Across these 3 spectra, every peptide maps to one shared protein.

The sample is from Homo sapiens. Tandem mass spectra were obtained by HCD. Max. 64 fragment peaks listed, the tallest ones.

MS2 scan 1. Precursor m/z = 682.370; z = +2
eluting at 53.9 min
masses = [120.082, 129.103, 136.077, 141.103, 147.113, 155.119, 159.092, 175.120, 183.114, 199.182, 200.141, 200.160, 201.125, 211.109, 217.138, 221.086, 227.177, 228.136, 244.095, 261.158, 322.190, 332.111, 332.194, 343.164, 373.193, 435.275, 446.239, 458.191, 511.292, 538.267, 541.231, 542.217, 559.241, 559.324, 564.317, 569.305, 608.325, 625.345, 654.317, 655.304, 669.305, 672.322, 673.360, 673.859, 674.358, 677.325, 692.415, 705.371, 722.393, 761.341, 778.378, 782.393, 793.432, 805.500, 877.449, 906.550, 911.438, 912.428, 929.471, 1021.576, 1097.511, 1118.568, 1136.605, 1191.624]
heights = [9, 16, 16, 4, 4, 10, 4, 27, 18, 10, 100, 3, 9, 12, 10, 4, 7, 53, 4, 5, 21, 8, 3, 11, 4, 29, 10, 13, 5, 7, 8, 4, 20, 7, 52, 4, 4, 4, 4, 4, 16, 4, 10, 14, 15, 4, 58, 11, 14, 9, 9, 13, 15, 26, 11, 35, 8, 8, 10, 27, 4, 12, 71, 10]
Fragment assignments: y1 +R at 175.120, y2 +F at 322.190, y3 +L at 435.275, y4 +E at 564.317, y5 +K at 692.415, y6 +I at 805.500, y7 +T at 906.550, y8 +D at 1021.576, y8^2 at 511.292, y9 +N(deam) at 1136.605, y10^2 +L at 625.345, b2 +NL at 228.136, b3 +N(deam) at 343.164, b4 +D at 458.191, b5 +T at 559.241, b6 +I at 672.322, b8 +KE at 929.471, b2-NH3 at 211.109, b5-H2O at 541.231, b5-NH3 at 542.217, b6-H2O at 654.317, b6-NH3 at 655.304, a2 at 200.141, prec-H2O^2 at 673.360, prec-NH3^2 at 673.859, internal N(deam)DT at 332.111, imm. F at 120.082, prec-NH3^2+i at 674.358
Putative peptide: NLN(deam)DTIKELFR
Conf.: 0.99
Close rivals: nothing close

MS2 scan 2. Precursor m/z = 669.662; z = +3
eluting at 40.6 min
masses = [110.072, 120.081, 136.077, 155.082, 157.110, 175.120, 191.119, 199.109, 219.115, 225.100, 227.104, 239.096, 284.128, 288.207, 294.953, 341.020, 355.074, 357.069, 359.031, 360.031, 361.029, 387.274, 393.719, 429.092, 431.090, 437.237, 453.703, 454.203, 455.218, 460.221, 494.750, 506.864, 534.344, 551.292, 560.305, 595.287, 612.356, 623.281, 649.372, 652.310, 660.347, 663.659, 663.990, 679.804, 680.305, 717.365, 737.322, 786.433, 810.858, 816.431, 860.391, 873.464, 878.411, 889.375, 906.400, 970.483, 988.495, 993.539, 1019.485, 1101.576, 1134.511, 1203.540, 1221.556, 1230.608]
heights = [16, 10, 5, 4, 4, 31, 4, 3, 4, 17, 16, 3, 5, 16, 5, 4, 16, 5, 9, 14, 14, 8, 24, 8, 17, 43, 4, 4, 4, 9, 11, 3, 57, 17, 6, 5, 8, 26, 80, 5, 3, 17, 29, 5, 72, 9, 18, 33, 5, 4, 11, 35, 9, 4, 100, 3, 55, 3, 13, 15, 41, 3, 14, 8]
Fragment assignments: y1 +R at 175.120, y2 +L at 288.207, y3 +V at 387.274, y4 +F at 534.344, y5 +D at 649.372, y6 +H at 786.433, y6^2 at 393.719, y7 +S at 873.464, y7^2 at 437.237, y8 +D at 988.495, y8^2 at 494.750, y9 +I at 1101.576, y9^2 at 551.292, y10 +E at 1230.608, b4 at 460.221, b5 +Y at 623.281, b6 +G at 680.305, b8 +PE at 906.400, b8^2 at 453.703, b9 +I at 1019.485, b10 +D at 1134.511, b11 +S at 1221.556, b12^2 +H at 679.804, b13^2 +D at 737.322, b14^2 +F at 810.858, b15^2 +V at 860.391, y1-H2O at 157.110, y8-H2O at 970.483, b8-NH3 at 889.375, b11-H2O at 1203.540, a5 at 595.287, a6 at 652.310, a8 at 878.411, prec-H2O^3 at 663.659, prec-NH3^3 at 663.990, internal GP at 155.082, internal PE-CO at 199.109, internal SH at 225.100, internal PE at 227.104, internal GPE at 284.128, internal PEID at 455.218, imm. H at 110.072, imm. F at 120.081, imm. Y at 136.077, b8^2+i at 454.203
Putative peptide: RESSYGPEIDSHDFVLR
Conf.: 0.99
Close rivals: nothing close

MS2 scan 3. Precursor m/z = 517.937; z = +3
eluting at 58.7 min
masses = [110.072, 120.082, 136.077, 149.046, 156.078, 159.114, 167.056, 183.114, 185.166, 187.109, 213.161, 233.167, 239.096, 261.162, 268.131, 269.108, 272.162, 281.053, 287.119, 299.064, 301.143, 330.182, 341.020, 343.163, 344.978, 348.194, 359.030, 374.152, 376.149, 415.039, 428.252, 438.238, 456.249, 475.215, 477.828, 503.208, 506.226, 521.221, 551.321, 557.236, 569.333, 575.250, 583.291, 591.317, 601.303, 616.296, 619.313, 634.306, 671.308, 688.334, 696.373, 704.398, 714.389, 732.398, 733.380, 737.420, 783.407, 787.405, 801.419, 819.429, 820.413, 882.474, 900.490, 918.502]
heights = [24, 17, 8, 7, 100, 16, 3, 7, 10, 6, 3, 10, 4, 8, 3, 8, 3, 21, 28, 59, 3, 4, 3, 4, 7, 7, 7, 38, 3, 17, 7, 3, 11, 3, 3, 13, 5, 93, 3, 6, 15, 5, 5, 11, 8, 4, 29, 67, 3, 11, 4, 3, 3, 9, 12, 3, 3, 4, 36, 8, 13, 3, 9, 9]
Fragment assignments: y1 +H at 156.078, y2 +M at 287.119, y3 +S at 374.152, y4 +F at 521.221, y5 +I at 634.306, y6 +V at 733.380, y7 +S at 820.413, b5 at 506.226, b6 +I at 619.313, b7 +L at 732.398, b8 +S at 819.429, b9 +V at 918.502, y2-H2O at 269.108, y4-H2O at 503.208, y5-H2O at 616.296, b6-H2O at 601.303, b7-H2O at 714.389, b8-H2O at 801.419, b9-H2O at 900.490, a6 at 591.317, a7 at 704.398, internal SV-CO at 159.114, internal VI-CO at 185.166, internal SV at 187.109, internal VI at 213.161, internal IF-CO at 233.167, internal IF at 261.162, internal TGI at 272.162, internal IFS-H2O at 330.182, internal PSTG at 343.163, internal IFS at 348.194, internal PSTGI at 456.249, internal PSTGIL at 569.333, imm. H at 110.072, imm. F at 120.082, imm. Y at 136.077
Putative peptide: YPSTGILSVIFSMH
Conf.: 0.99
Close rivals: nothing close

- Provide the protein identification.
  CMP-N-acetylneuraminate-beta-galactosamide-alpha-2,3-sialyltransferase 1 (ST3GAL1, Q11201).

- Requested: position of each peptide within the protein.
  NLNDTIKELFR (112-122), RESSYGPEIDSHDFVLR (152-168), YPSTGILSVIFSMH (266-279).

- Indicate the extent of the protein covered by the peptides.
  They account for 42 of the protein's 340 residues (12%).